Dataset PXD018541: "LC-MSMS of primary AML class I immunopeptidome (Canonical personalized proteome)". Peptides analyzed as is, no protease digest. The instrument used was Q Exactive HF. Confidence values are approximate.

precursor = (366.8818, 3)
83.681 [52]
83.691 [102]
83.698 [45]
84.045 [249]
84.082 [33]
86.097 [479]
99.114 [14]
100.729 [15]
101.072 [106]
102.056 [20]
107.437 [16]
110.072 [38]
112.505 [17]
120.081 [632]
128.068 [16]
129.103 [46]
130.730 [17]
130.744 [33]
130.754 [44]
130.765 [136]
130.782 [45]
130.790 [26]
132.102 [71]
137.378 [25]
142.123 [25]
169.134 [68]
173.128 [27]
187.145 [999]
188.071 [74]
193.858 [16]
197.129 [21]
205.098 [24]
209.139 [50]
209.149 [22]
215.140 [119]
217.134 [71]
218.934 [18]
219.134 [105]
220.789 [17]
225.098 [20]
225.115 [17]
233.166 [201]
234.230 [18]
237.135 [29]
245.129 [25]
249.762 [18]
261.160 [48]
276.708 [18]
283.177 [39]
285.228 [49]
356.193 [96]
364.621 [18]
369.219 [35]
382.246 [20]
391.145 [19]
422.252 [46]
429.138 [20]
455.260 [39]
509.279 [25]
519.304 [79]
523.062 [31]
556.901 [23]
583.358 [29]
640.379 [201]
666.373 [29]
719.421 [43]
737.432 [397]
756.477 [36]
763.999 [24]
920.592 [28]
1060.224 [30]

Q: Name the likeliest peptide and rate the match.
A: {"TLFPGKVHSL": "high, 99%"}

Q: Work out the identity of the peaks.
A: 84.082 immonium K-NH3, 86.097 immonium L/I, 110.072 immonium H, 120.081 immonium F, 132.102 y1, 187.145 a2, 197.129 b2-H2O, 209.139 internal VH-CO, 215.140 b2, 217.134 internal FP-CO, 219.134 y2, 225.098 internal HS, 233.166 internal LF-CO, 237.135 internal VH, 245.129 internal FP, 261.160 internal LF, 283.177 y5-H2O++, 356.193 y3, 369.219 y7++, 382.246 internal PGKV, 422.252 internal GKVH, 455.260 y4, 519.304 internal PGKVH, 583.358 y5, 640.379 y6, 719.421 y7-H2O, 737.432 y7

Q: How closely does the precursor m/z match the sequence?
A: m/z calculated: 366.8817. Resulting error: +0.2 ppm.

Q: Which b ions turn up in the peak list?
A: b2.

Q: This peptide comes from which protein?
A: tRNA (34-2'-O)-methyltransferase regulator WDR6 (WDR6, Q9NNW5), residues 432 to 441.

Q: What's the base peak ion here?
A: The ion observed at m/z 187.145 is a2. It represents the first 2 residues (TL), charge 1+, minus CO.